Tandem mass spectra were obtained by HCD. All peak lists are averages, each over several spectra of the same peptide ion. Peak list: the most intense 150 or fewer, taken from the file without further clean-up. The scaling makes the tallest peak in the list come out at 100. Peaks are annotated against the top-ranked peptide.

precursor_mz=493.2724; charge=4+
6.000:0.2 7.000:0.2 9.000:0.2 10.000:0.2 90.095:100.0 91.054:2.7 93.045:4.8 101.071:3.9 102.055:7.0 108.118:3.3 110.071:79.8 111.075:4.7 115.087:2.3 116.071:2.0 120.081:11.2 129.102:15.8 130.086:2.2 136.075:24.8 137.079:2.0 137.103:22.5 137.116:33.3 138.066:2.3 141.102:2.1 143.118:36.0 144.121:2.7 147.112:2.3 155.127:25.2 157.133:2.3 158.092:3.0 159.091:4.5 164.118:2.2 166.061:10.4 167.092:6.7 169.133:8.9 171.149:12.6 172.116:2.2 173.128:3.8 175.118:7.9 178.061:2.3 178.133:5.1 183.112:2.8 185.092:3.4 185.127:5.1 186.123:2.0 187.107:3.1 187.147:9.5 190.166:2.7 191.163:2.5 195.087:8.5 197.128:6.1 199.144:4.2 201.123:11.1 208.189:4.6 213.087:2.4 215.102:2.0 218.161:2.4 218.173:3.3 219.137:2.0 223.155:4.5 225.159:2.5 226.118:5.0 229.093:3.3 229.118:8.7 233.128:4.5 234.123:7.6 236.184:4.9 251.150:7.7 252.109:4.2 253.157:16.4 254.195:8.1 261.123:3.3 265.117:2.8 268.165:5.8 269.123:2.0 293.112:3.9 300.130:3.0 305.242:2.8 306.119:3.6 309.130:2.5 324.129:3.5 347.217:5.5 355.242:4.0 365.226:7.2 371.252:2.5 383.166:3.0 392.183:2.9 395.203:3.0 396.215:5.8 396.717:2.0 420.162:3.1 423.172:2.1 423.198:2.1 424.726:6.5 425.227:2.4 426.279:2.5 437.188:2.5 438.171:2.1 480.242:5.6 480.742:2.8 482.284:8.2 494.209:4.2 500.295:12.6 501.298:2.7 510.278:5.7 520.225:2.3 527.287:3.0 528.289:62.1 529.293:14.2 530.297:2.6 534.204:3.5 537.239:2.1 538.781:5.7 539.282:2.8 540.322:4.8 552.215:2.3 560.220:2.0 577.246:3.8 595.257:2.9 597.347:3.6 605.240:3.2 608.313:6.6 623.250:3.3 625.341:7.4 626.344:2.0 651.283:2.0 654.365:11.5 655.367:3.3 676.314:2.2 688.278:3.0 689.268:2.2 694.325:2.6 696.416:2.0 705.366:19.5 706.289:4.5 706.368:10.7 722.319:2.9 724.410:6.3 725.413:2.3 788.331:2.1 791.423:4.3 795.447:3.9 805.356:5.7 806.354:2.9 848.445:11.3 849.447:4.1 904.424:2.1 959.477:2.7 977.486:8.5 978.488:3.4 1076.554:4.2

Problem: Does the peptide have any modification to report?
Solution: Yes, this peptide carries a heavy SILAC label on K1 and a heavy SILAC label on K18.

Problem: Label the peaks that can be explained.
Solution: 110.071 (Imm-H); 528.289 (b4+); 137.116 (y1-H2O+); 155.127 (y1+); 136.075 (Imm-Y); 529.293 (b4+ isotope); 500.295 (a4+); 654.365 (y6+); 848.445 (y8+); 977.486 (y9+); 254.195 (y2+); 625.341 (b5+); 365.226 (b3+); 102.055 (Imm-E); 608.313 (b5-NH3+); 424.726 (y8++); 724.410 (b6+); 268.165 (int. PVA); 396.215 (y7++); 538.781 (y10++); 510.278 (b4-H2O+); 480.242 (y9-H2O++); 347.217 (b3-H2O+); 236.184 (b2+); 540.322 (y5+); 111.075 (Imm-H isotope); 208.189 (a2+); 791.423 (y7+); 1076.554 (y10+); 849.447 (y8+ isotope); 355.242 (y3+); 795.447 (b7+); 597.347 (a5+); 306.119 (int. EGH-H2O); 324.129 (int. EGH); 978.488 (y9+ isotope); 655.367 (y6+ isotope); 218.173 (b2-H2O+); 300.130 (int. NNA); 392.183 (int. VEY); 539.282 (y10++ isotope); 480.742 (y9-H2O++ isotope); 959.477 (y9-H2O+); 501.298 (a4+ isotope); 530.297 (b4+ 2nd isotope); 437.188 (int. HNNA); 426.279 (y4+); 309.130 (int. GHN); 425.227 (y8++ isotope); 725.413 (b6+ isotope); 438.171 (int. EGHN); 423.198 (int. VEGH); 423.172 (int. GHNN); 696.416 (a6+); 137.079 (Imm-Y isotope); 626.344 (b5+ isotope); 396.717 (y7++ isotope)

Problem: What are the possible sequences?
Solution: K[Label:13C(6)15N(2)]VEYPVAVVEGHNNATVK[Label:13C(6)15N(2)] - confident, 99%

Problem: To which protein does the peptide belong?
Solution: Molybdate-binding protein ModA (modA, P37329), residues 217 to 234.

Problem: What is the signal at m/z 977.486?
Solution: Identity of m/z 977.486: y9+ - the last 9 residues (EGHNNATVK), charge 1+.